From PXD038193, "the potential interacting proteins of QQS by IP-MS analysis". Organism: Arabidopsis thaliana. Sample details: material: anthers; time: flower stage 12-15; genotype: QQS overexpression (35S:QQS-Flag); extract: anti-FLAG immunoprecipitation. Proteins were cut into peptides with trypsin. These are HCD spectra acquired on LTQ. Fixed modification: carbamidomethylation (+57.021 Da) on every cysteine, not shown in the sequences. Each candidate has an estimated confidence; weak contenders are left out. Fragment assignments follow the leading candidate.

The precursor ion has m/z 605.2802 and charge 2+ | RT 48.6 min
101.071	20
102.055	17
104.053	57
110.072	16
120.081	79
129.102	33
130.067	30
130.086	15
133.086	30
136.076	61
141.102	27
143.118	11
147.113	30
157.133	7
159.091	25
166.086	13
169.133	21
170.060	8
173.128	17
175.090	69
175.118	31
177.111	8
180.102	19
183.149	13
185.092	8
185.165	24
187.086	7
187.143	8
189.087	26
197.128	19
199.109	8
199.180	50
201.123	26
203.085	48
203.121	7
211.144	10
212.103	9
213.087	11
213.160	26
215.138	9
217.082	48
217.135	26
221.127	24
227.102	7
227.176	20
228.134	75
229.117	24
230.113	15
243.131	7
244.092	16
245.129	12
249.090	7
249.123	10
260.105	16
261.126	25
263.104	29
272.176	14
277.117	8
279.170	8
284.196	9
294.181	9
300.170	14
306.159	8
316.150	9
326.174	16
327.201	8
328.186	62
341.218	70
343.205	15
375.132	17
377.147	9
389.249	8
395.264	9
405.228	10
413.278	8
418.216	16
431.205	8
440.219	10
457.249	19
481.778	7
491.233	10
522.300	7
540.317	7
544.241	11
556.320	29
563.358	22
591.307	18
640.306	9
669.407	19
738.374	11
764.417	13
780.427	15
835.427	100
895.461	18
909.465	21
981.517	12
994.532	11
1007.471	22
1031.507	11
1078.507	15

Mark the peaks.
175.118 y1 +R; 306.159 y2 +M; 405.228 y3 +V; 591.307 y4 +W; 738.374 y5 +F; 835.427 y6 +P; 418.216 y6(2+); 1007.471 y8 +GD; 1078.507 y9 +A; 203.085 b2 +MA; 260.105 b3 +G; 375.132 b4 +D; 175.090 a2; 244.092 int AGD; 431.205 int PFW; 104.053 imm(M); 120.081 imm(F); 159.091 imm(W)

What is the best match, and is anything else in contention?
MAGDPFWVMR (0.99)

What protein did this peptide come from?
Homoarginine-6-hydroxylase 2-ODD-C23.1 (2ODDC23.1, Q84MB6), residues 178 to 187; it is shared, with other genes numbering 3.

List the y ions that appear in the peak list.
y1, y2, y3, y4, y5, y6, y8 and y9.

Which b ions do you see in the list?
b2, b3 and b4.

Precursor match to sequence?
Calculated m/z 605.2808 implies an error of -1.0 ppm.